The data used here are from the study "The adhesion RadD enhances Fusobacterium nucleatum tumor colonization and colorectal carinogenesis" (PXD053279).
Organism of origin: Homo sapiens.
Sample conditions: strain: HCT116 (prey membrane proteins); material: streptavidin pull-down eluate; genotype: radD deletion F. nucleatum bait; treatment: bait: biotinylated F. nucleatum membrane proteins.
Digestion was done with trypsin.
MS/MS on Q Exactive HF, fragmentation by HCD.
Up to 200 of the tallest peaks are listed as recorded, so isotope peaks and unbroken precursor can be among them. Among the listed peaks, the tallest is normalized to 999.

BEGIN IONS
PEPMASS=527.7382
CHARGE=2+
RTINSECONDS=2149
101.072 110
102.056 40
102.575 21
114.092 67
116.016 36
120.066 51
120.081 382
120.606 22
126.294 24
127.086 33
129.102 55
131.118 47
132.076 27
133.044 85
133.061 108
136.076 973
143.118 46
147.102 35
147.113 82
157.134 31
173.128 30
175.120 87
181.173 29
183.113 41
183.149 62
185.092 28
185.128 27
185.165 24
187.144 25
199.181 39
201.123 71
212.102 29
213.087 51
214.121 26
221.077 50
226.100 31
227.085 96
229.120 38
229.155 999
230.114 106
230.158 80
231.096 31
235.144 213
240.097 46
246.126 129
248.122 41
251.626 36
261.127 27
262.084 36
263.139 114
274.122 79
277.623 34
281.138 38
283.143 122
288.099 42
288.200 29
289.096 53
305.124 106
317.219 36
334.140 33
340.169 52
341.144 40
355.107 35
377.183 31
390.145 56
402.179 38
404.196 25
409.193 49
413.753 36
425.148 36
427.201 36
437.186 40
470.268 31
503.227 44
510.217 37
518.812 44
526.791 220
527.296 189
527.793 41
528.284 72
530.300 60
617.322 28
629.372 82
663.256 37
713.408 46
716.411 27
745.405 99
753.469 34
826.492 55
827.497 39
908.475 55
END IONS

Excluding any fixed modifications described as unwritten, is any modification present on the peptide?
Yes, modified as follows: carbamidomethylation on C2 and carbamidomethylation on C5.

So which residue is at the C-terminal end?
Leucine or isoleucine, L/I.

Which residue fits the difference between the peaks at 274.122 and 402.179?
The observed gap, 128.057, agrees with the residue mass of glutamine (Q), 128.059.

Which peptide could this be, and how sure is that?
LC[Carbamidomethyl]QTC[Carbamidomethyl]YPL (0.95)

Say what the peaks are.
[(229.155, "y2"), (274.122, "b2"), (402.179, "b3"), (503.227, "b4"), (663.256, "b5"), (114.092, "y1-H2O"), (246.126, "a2"), (390.145, "int C[Carbamidomethyl]QT"), (425.148, "int TC[Carbamidomethyl]Y"), (101.072, "immonium Q"), (133.044, "immonium C(cam)"), (136.076, "immonium Y"), (230.158, "y2 isotope")]

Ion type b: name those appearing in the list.
b2, b3, b4 and b5.

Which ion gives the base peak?
The signal at m/z 229.155 is annotated y2: the last 2 residues (PL), charge 1+.

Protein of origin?
Osteopetrosis-associated transmembrane protein 1 (OSTM1, Q86WC4), residues 111 to 118.

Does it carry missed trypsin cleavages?
None.